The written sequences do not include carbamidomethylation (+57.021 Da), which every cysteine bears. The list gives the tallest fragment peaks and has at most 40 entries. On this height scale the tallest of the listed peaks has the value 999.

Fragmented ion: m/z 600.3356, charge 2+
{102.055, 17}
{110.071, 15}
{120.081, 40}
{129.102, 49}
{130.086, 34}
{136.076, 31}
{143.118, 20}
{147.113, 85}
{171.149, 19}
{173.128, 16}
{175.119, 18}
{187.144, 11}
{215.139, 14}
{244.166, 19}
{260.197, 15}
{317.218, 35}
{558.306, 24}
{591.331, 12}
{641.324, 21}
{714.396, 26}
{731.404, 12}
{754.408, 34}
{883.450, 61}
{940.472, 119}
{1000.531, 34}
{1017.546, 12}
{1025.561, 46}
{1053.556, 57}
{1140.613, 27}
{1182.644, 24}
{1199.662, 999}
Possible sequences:
* (+26.02)-RDELTLEGIK - moderate, 80%
Observed mass: 1198.657 Da
Fragment annotation: 102.055 E immonium; 129.102 y1-H2O; 130.086 y1-NH3; 147.113 y1; 260.197 y2; 317.218 y3; 591.331 parent-H2O²⁺; 641.324 b5; 754.408 b6; 883.450 b7; 940.472 b8; 1017.546 y9; 1025.561 a9; 1053.556 b9; 1199.662 parent

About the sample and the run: The origin of the sample is Nicotiana benthamiana. Sample details: material: leaf nuclear fractions and isolated Cajal bodies; extract: fluorescence-activated sorted nuclei and particles, crosslink reversed; method: label-free, Orbitrap Exploris 480, top20 HCD; pooled peak list. The protease used was trypsin. Multiply charged fragments may be listed at their singly charged m/z, since the data were charge-deconvoluted.